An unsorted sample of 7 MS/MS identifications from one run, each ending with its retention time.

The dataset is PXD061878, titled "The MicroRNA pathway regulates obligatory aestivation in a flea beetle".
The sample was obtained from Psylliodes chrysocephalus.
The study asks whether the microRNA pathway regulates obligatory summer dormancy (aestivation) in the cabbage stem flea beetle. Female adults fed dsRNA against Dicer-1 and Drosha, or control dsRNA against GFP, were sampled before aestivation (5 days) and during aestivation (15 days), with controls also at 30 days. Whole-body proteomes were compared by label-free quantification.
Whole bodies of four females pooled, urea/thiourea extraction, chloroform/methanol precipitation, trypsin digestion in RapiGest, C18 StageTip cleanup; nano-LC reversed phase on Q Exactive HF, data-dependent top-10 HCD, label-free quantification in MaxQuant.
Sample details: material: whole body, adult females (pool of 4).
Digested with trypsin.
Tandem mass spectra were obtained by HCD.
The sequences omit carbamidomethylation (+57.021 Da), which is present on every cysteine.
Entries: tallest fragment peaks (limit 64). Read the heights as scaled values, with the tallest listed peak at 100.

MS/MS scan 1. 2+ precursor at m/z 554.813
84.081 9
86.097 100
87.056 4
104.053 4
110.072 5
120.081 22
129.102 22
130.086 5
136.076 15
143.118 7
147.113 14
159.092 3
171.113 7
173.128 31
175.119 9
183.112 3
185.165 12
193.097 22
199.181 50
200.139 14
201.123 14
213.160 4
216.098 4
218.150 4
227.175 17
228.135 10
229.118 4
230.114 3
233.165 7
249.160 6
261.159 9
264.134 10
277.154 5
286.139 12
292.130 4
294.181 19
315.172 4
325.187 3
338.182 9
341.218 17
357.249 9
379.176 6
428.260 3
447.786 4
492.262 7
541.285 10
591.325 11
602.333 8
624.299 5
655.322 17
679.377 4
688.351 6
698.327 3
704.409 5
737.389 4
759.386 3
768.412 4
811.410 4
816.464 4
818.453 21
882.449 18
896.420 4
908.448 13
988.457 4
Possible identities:
#1 LINIYLGM[Oxidation]R	0.99
Fragment annotation:
Imm-L/I	86.097
Imm-N	87.056
Imm-M	104.053
Imm-Y	136.076
y1	175.119
a2	199.181
b2	227.175
b3	341.218
y3	379.176
y4-CH4SO	428.260
y4	492.262
y5-CH4SO	591.325
y5	655.322
y6-CH4SO	704.409
y6	768.412
y7-CH4SO	818.453
y7	882.449
Probably mixed in: LGDLYINDAFGTAHR, 3+, precursor 554.95. Ions: b2 171.113, b3 286.139, y5 541.285, y6 688.351, y7 759.386, y9 988.457
Eluted at 45.6 min

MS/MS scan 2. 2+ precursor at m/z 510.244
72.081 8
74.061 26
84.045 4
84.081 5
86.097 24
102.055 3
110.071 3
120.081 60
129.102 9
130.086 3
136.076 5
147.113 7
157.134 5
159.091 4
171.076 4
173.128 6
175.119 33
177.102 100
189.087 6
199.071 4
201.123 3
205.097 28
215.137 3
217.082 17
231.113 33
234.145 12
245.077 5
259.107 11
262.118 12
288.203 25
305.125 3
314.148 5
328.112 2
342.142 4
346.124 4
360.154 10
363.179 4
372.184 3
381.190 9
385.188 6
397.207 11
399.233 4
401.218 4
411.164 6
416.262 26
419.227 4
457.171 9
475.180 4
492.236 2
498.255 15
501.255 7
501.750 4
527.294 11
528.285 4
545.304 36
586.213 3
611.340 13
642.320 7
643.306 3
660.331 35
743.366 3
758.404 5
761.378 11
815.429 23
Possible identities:
#1 [Gln->pyro-Glu]-QFTDEQLR	0.99
Fragment annotation:
Imm-T	74.061
a1	84.045
Imm-L/I	86.097
Imm-E	102.055
Imm-F	120.081
y1	175.119
internal TD-CO	189.087
internal TD-H2O	199.071
internal TD	217.082
a2	231.113
internal DE	245.077
b2	259.107
y2	288.203
internal TDE-H2O	328.112
b3-H2O	342.142
internal TDE	346.124
b3	360.154
y6-H2O^2	372.184
y6^2	381.190
y3-NH3	399.233
y3	416.262
b4-H2O	457.171
b4	475.180
y4-H2O	527.294
y4	545.304
b5-H2O	586.213
y5-H2O	642.320
y5-NH3	643.306
y5	660.331
y6-H2O	743.366
y6	761.378
Probably mixed in: GFGFITYSK, 2+, precursor 510.26. Ions: y1 147.113, b2 205.097, y2 234.145, b3 262.118, y3 397.207, y4 498.255, y5 611.340, y6 758.404, y7 815.429
Eluted at 43.0 min

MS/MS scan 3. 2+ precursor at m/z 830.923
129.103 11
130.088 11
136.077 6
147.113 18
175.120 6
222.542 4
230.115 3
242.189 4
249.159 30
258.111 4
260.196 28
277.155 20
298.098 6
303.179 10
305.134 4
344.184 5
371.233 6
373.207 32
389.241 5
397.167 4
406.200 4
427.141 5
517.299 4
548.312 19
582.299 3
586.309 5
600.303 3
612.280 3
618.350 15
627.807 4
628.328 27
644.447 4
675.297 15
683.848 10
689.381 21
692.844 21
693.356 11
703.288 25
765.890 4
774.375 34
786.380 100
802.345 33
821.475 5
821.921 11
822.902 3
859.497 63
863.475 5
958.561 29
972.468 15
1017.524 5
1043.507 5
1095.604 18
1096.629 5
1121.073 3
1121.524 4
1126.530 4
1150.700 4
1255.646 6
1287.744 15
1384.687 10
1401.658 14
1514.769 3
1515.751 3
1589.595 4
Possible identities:
#1 IYECHVGIATQELK	0.99
Fragment annotation:
y1-H2O	129.103
y1-NH3	130.088
Imm-Y	136.077
y1	147.113
internal TQ	230.115
y2-H2O	242.189
a2	249.159
internal QE	258.111
y2	260.196
b2	277.155
internal CH	298.098
y3-H2O	371.233
y3	389.241
internal CHV	397.167
b3	406.200
internal ECH	427.141
y4	517.299
y10^2	548.312
y5	618.350
b11-H2O^2	627.807
y11^2	628.328
a5	675.297
y12-H2O^2	683.848
y6	689.381
y12^2	692.844
b5	703.288
y13^2	774.375
b6	802.345
precursor-H2O^2	821.921
y8	859.497
y9	958.561
b8	972.468
b9	1043.507
y10	1095.604
b10-H2O	1126.530
y11	1255.646
y12	1384.687
b12	1401.658
Eluted at 28.9 min

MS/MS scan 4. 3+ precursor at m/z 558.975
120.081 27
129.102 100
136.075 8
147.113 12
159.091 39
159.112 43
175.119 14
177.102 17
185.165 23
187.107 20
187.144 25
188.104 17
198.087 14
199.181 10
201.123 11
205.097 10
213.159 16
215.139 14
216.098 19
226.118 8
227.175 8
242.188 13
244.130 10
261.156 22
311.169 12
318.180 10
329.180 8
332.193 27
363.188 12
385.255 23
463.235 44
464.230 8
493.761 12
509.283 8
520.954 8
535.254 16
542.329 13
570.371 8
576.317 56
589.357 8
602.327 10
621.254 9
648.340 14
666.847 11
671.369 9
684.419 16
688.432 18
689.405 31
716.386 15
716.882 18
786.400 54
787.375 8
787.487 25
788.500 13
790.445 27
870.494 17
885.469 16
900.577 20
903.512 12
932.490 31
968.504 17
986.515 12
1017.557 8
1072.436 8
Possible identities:
#1 KLNSVEDVTLLMANK	0.99
Fragment annotation:
y1-H2O	129.102
y1	147.113
b2	242.188
y2-NH3	244.130
y2	261.156
y3	332.193
y4	463.235
b9^2	493.761
b5	542.329
y5	576.317
b6	671.369
y6	689.405
b7	786.400
y7	790.445
b8	885.469
b9-H2O	968.504
b9	986.515
Probably mixed in: LKVEWFWNGKPLR, 3+, precursor 558.32. Ions: y1 175.119, y3 385.255, y5 570.371, y6 684.419, y7 870.494, y8 1017.557
Eluted at 45.9 min

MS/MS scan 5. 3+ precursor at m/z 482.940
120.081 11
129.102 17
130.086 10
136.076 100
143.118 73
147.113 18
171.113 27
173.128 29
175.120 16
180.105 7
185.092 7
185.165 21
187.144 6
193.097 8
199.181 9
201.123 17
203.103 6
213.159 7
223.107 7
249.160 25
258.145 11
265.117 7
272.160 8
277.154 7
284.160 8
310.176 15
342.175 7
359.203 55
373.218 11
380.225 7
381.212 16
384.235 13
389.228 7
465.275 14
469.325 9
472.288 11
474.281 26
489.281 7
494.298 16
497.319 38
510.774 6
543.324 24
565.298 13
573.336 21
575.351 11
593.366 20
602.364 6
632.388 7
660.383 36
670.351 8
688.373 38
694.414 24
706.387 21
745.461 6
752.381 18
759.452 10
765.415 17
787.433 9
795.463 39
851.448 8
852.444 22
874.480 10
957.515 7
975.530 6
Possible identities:
#1 RVQLYVDTLPSR	0.99
Fragment annotation:
b2-NH3^2	120.081
Imm-Y	136.076
y1	175.120
y3^2	180.105
b4^2	249.160
y3-NH3	342.175
y3	359.203
b6^2	380.225
b3	384.235
a4	469.325
y4	472.288
b4	497.319
y5	573.336
a5	632.388
b5	660.383
y6-H2O	670.351
b6	759.452
y7	787.433
b7	874.480
b8-H2O	957.515
b8	975.530
Probably mixed in: GLTTVIAYK, 2+, precursor 483.29. Ions: y1 147.113, b2 171.113, b3 272.160, y2 310.176, y3 381.212, y4 494.298, y5 593.366, y6 694.414, y7 795.463
Eluted at 32.4 min

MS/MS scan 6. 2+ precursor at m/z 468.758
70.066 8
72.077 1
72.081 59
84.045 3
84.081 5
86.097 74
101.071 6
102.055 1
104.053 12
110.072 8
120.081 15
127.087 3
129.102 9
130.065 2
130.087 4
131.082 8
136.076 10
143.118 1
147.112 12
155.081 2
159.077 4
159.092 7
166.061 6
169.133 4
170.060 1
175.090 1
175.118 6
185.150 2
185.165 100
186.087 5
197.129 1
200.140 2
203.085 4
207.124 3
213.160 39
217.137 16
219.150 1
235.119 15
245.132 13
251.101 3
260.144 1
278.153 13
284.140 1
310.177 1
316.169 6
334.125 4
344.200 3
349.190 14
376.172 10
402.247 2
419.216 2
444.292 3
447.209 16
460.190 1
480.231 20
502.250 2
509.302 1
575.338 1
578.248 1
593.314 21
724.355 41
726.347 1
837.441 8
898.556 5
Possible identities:
#1 VLMIMAMK	0.99
Fragment annotation:
Imm-V	72.081
Imm-K-NH3	84.081
Imm-L/I	86.097
Imm-M	104.053
y1-H2O	129.102
y1-NH3	130.087
y1	147.112
internal MA-CO	175.090
a2	185.165
internal MA	203.085
b2	213.160
internal LM-CO	217.137
internal LM	245.132
y2-H2O	260.144
y2	278.153
internal IMA	316.169
internal MAM	334.125
b3	344.200
y3	349.190
internal MIM	376.172
internal MIMA	447.209
y4	480.231
y5	593.314
y6	724.355
y7	837.441
Eluted at 46.1 min

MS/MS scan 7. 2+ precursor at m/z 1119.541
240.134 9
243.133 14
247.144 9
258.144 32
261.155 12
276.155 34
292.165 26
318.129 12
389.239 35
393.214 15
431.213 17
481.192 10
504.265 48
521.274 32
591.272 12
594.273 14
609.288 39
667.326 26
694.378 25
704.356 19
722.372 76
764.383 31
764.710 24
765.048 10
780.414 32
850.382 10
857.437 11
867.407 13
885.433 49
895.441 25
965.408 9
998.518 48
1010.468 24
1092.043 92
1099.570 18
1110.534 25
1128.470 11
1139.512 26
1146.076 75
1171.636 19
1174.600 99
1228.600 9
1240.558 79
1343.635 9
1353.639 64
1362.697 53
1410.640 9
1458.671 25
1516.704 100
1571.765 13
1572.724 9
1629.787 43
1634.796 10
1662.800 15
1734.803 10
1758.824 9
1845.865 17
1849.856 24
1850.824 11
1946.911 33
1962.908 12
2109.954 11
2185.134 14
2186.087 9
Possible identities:
#1 KYTSEIYLTEDDLYDIEK	0.99
Fragment annotation:
internal EI	243.133
y2-H2O	258.144
y2	276.155
b2	292.165
internal TSE	318.129
y3	389.239
b3	393.214
internal TSEI	431.213
internal YTSE	481.192
y4	504.265
b5-H2O	591.272
b5	609.288
y5	667.326
a6	694.378
b6-H2O	704.356
b6	722.372
y6	780.414
a7	857.437
b7	885.433
y7	895.441
b8	998.518
y8	1010.468
b9	1099.570
precursor-H2O^2	1110.534
y9	1139.512
b10	1228.600
y10	1240.558
b11	1343.635
y11	1353.639
b12	1458.671
y12	1516.704
y13	1629.787
b14	1734.803
y14	1758.824
y15	1845.865
y16	1946.911
b16	1962.908
y17	2109.954
Eluted at 53.7 min